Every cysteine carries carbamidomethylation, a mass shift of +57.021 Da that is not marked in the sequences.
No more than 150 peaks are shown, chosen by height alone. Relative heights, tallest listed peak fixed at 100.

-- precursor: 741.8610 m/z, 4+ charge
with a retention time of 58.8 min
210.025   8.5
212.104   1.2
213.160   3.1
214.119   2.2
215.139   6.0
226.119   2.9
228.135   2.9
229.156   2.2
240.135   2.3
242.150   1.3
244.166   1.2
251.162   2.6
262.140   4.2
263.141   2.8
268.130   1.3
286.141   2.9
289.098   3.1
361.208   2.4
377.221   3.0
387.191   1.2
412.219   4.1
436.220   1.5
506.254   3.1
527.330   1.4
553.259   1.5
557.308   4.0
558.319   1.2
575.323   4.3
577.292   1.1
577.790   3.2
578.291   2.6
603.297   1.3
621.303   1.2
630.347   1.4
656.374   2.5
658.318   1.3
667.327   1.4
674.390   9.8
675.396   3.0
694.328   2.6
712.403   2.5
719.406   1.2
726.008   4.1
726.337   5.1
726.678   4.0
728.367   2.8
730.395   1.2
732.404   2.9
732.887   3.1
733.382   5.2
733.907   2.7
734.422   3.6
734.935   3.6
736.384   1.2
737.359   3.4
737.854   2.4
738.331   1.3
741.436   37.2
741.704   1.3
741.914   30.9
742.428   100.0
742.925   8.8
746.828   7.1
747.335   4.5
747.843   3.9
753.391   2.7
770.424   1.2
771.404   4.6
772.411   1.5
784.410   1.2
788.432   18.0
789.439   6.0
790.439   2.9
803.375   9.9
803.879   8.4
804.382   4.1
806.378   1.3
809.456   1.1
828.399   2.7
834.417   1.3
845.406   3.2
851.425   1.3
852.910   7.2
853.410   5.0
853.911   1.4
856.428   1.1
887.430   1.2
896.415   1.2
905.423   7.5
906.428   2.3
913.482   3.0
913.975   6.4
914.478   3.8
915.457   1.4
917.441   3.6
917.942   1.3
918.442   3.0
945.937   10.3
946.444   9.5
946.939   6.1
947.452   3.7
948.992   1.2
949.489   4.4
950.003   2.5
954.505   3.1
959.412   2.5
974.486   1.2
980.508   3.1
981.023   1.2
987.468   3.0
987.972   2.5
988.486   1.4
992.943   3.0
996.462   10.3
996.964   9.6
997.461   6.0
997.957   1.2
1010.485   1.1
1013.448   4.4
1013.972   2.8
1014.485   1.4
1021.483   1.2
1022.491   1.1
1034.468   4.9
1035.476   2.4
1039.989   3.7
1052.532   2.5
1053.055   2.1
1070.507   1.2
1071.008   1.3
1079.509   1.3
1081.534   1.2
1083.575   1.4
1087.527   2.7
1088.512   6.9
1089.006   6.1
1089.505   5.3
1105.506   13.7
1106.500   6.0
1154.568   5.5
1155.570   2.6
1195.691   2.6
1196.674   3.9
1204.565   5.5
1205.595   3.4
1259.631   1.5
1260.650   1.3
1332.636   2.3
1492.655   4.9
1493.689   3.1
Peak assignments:
262.140	y(2)
361.208	y(3)
733.382	y(6)
905.423	y(8)
1034.468	y(9)
1105.506	y(10)
553.259	y(10)++
1204.565	y(11)
1332.636	y(12)
1492.655	y(13)
746.828	y(13)++
803.375	y(14)++
852.910	y(15)++
917.441	y(16)++
945.937	y(17)++
996.462	y(18)++
1039.989	y(19)++
1088.512	y(20)++
726.008	y(20)+++
377.221	b(3)
575.323	b(5)
674.390	b(6)
788.432	b(7)
1259.631	b(12)
736.384	b(14)++
658.318	y(12)-NH3++
738.331	y(13)-NH3++
987.468	y(18)-H2O++
1079.509	y(20)-H2O++
557.308	b(5)-H2O
656.374	b(6)-H2O
770.424	b(7)-H2O
771.404	b(7)-NH3
954.505	b(9)-H2O
621.303	b(12)-H2O++
1021.483	b(19)-NH3++
737.359	p-NH3++++
988.486	p+++
212.104	int. NP
213.160	int. VI
214.119	int. VN
228.135	int. QV
268.130	int. PST-H2O
286.141	int. PST
289.098	int. CQ
387.191	int. TGEV
412.219	int. PTVN
675.396	b(6) 13C
726.337	y(20)+++ 13C
747.335	y(13)++ 13C
772.411	b(7)-NH3 13C
789.439	b(7) 13C
790.439	b(7) 13C2
803.879	y(14)++ 13C
804.382	y(14)++ 13C2
853.410	y(15)++ 13C
853.911	y(15)++ 13C2
906.428	y(8) 13C
917.942	y(16)++ 13C
946.444	y(17)++ 13C
946.939	y(17)++ 13C2
987.972	y(18)-H2O++ 13C
996.964	y(18)++ 13C
997.461	y(18)++ 13C2
997.957	y(18)++ 13C3
1035.476	y(9) 13C
1089.006	y(20)++ 13C
1089.505	y(20)++ 13C2
1106.500	y(10) 13C
ID: KTFPTVNPSTGEVICQVAEGDKEDVDK isolated at M+1, probability 0.90
Matched intensity: 45% | Cleavages seen: 19 of 26 | Protein's organism: Homo sapiens | Neutral mass: 2963.415 Da (M+1 peak) | Order not shown by the fragments: K1-F3, P4-T5, G20-D21, K22-D24, D26-K27

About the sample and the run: Source species: Homo sapiens. Sample conditions: material: lung tissue; clinical group: lung adenocarcinoma tumor; method: nanoLC-MS/MS, Q Exactive Plus, data-dependent, label-free. Peptides were generated by digestion with trypsin. Fragmented by HCD.